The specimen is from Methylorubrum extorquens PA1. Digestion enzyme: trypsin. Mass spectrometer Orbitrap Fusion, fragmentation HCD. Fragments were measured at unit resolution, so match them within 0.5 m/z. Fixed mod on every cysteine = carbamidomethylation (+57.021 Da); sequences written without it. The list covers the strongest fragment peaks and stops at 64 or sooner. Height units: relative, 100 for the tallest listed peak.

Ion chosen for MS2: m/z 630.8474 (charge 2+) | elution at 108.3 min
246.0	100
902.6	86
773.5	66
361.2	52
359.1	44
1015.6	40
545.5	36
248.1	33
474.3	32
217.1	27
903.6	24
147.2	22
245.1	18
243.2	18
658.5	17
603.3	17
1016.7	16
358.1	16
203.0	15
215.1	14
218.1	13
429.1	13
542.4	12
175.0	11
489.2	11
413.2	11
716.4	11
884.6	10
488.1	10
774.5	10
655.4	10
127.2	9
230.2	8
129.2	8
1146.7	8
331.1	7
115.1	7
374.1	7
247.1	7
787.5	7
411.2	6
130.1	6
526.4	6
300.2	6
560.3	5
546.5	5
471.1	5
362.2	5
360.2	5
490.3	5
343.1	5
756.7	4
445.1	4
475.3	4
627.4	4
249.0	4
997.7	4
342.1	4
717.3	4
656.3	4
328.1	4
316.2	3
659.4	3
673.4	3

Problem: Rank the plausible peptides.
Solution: [Carbamyl]-AMLEDIAILTK (0.85); else other (0.15)

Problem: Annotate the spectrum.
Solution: 115.1 = b1, 129.2 = y1-H2O, 147.2 = y1, 230.2 = y2-H2O, 246.0 = b2, 248.1 = y2, 331.1 = a3, 343.1 = y3-H2O, 359.1 = b3, 360.2 = b3 isotope, 361.2 = y3, 362.2 = y3 isotope, 474.3 = y4, 475.3 = y4 isotope, 488.1 = b4, 545.5 = y5, 546.5 = y5 isotope, 603.3 = b5, 658.5 = y6, 659.4 = y6 isotope, 716.4 = b6, 717.3 = b6 isotope, 773.5 = y7, 774.5 = y7 isotope, 787.5 = b7, 884.6 = y8-H2O, 902.6 = y8, 903.6 = y8 isotope, 997.7 = y9-H2O, 1015.6 = y9, 1016.7 = y9 isotope, 1146.7 = y10